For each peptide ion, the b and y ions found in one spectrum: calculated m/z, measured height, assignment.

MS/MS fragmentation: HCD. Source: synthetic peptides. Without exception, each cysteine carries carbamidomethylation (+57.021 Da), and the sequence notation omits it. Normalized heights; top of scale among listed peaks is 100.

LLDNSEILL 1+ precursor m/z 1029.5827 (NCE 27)
[227.175]=14 "b2"
[245.186]=8 "y2"
[342.202]=100 "b3"
[456.245]=3 "b4"
[543.277]=6 "b5"
[672.320]=37 "b6"
[688.388]=5 "y6"
[785.404]=98 "b7"
[898.488]=39 "b8"

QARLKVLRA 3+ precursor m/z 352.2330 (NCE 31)
[200.103]=1 "b2"
[229.658]=2 "y4++"
[246.156]=11 "y2"
[356.204]=6 "b3"
[359.240]=96 "y3"
[405.271]=2 "b7++"
[428.298]=27 "y7++"
[458.309]=100 "y4"
[463.817]=39 "y8++"
[469.288]=30 "b4"
[586.404]=14 "y5"
[597.383]=7 "b5"
[699.488]=6 "y6"

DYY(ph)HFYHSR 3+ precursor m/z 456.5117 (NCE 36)
[175.119]=43 "y1"
[200.109]=30 "y3++"
[262.151]=68 "y2"
[281.640]=9 "y4++"
[355.174]=6 "y5++"
[399.210]=77 "y3"
[423.704]=45 "y6++"
[522.127]=5 "b3"
[545.219]=31 "y7++"
[562.273]=76 "y4"
[659.186]=6 "b4"
[709.342]=100 "y5"
[846.401]=10 "y6"

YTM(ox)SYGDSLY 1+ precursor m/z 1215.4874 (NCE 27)
[265.118]=14 "b2"
[295.165]=5 "y2"
[382.197]=4 "y3"
[412.154]=74 "b3"
[499.186]=100 "b4"
[554.246]=12 "y5"
[662.249]=39 "b5"
[717.309]=46 "y6"
[719.271]=25 "b6"
[804.341]=28 "y7"
[834.297]=70 "b7"
[921.329]=51 "b8"
[951.376]=25 "y8"
[1034.414]=51 "b9"
[1052.424]=5 "y9"

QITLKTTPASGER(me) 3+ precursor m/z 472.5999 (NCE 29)
[189.135]=11 "y1"
[231.619]=6 "y4++"
[242.150]=6 "b2"
[315.664]=90 "y6++"
[318.177]=2 "y2"
[366.188]=8 "y7++"
[375.199]=19 "y3"
[462.231]=80 "y4"
[480.759]=22 "y9++"
[533.268]=50 "y5"
[537.301]=5 "y10++"
[587.825]=35 "y11++"
[630.321]=100 "y6"
[644.367]=6 "y12++"
[685.424]=1 "b6"
[731.368]=13 "y7"
[786.472]=1 "b7"
[832.416]=23 "y8"
[960.511]=4 "y9"

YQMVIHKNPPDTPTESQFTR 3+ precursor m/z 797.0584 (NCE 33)
[175.119]=8 "y1"
[276.167]=4 "y2"
[292.129]=100 "b2"
[423.170]=33 "b3"
[423.235]=5 "y3"
[483.238]=22 "y8++"
[507.763]=5 "b8++"
[522.238]=12 "b4"
[533.762]=6 "y9++"
[551.294]=4 "y4"
[556.289]=4 "b9++"
[635.322]=4 "b5"
[638.326]=25 "y5"
[639.802]=7 "y11++"
[662.329]=6 "b11++"
[688.328]=93 "y12++"
[712.853]=7 "b12++"
[745.350]=2 "y13++"
[767.368]=17 "y6"
[772.381]=10 "b6"
[809.397]=7 "y14++"
[868.416]=24 "y7"
[877.926]=15 "y15++"
[900.476]=10 "b7"
[934.469]=9 "y16++"
[965.469]=80 "y8"
[984.003]=5 "y17++"
[1014.519]=17 "b8"
[1049.523]=21 "y18++"
[1066.516]=40 "y9"
[1181.543]=17 "y10"
[1278.596]=27 "y11"
[1375.649]=49 "y12"
[1489.692]=14 "y13"
[1617.787]=2 "y14"

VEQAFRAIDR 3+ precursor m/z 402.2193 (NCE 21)
[175.119]=3 "y1"
[229.118]=13 "b2"
[389.222]=3 "y6++"
[424.741]=13 "y7++"
[488.770]=100 "y8++"
[553.291]=76 "y9++"
[802.421]=2 "b7"

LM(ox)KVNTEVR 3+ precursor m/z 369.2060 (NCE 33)
[175.119]=44 "y1"
[195.114]=6 "b3++"
[252.642]=2 "y4++"
[261.127]=10 "b2"
[274.187]=100 "y2"
[389.222]=3 "b3"
[403.230]=31 "y3"
[423.246]=17 "y7++"
[488.290]=4 "b4"
[496.763]=14 "y8++"
[504.278]=32 "y4"
[618.321]=72 "y5"
[717.389]=76 "y6"
[845.484]=5 "y7"

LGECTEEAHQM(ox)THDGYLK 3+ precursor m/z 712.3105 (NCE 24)
[147.113]=11 "y1"
[171.113]=33 "b2"
[300.155]=22 "b3"
[460.186]=11 "b4"
[480.282]=17 "y4"
[623.288]=11 "y10++"
[658.806]=33 "y11++"
[723.328]=17 "y12++"
[787.849]=28 "y13++"
[828.325]=6 "b14++"
[838.373]=67 "y14++"
[918.388]=94 "y15++"
[938.367]=17 "b16++"
[982.909]=28 "y16++"
[994.909]=11 "b17++"
[1011.420]=100 "y17++"

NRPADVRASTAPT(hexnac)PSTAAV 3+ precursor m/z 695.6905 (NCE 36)
[118.086]=23 "y1"
[189.123]=41 "y2"
[260.160]=2 "y3"
[271.151]=24 "b2"
[545.293]=11 "y6"
[554.268]=100 "b5"
[570.299]=11 "b11++"
[770.889]=61 "b13++"
[849.420]=3 "y7"
[862.932]=18 "b15++"
[913.456]=30 "b16++"
[948.974]=27 "b17++"
[984.493]=12 "b18++"

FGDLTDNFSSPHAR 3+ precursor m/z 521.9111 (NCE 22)
[205.097]=28 "b2"
[240.638]=6 "y4++"
[284.154]=6 "y5++"
[320.124]=39 "b3"
[327.670]=6 "y6++"
[401.204]=6 "y7++"
[433.208]=14 "b4"
[458.225]=14 "y8++"
[480.268]=22 "y4"
[515.739]=33 "y9++"
[534.256]=6 "b5"
[566.263]=100 "y10++"
[567.300]=17 "y5"
[622.805]=36 "y11++"
[649.283]=3 "b6"
[654.332]=25 "y6"
[680.318]=61 "y12++"
[708.829]=72 "y13++"
[763.326]=8 "b7"
[801.400]=6 "y7"

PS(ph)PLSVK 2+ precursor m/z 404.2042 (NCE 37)
[147.113]=100 "y1"
[246.181]=32 "y2"
[265.058]=57 "b2"
[272.179]=7 "y5++"
[333.213]=79 "y3"
[362.111]=3 "b3"
[446.297]=24 "y4"
[475.195]=10 "b4"
[543.350]=49 "y5"

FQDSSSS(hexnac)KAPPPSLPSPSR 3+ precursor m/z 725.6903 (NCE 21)
[272.148]=8 "y5++"
[276.134]=28 "b2"
[328.690]=1 "y6++"
[391.161]=7 "b3"
[420.732]=2 "y8++"
[469.259]=8 "y9++"
[478.193]=3 "b4"
[517.785]=100 "y10++"
[543.289]=32 "y5"
[553.304]=5 "y11++"
[571.254]=4 "b9++"
[617.351]=1 "y12++"
[619.780]=4 "b10++"
[656.373]=1 "y6"
[668.307]=3 "b11++"
[743.405]=4 "y7"
[762.407]=4 "y13++"
[805.923]=5 "y14++"
[816.891]=2 "b14++"
[840.457]=18 "y8"
[849.439]=20 "y15++"
[892.955]=8 "y16++"
[937.510]=19 "y9"
[950.468]=41 "y17++"
[1034.563]=14 "y10"
[1141.501]=24 "b9"

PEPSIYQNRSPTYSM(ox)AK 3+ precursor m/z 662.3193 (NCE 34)
[147.113]=21 "y1"
[218.150]=25 "y2"
[227.103]=100 "b2"
[324.155]=3 "b3"
[365.185]=10 "y3"
[452.217]=19 "y4"
[524.271]=3 "b5"
[585.782]=4 "y10++"
[615.281]=9 "y5"
[649.812]=12 "y11++"
[716.328]=4 "y6"
[731.343]=39 "y12++"
[787.885]=19 "y13++"
[813.381]=10 "y7"
[815.393]=3 "b7"
[831.401]=45 "y14++"
[879.928]=97 "y15++"
[900.413]=6 "y8"
[944.449]=7 "y16++"
[1170.557]=3 "y10"
[1298.616]=6 "y11"
[1461.679]=4 "y12"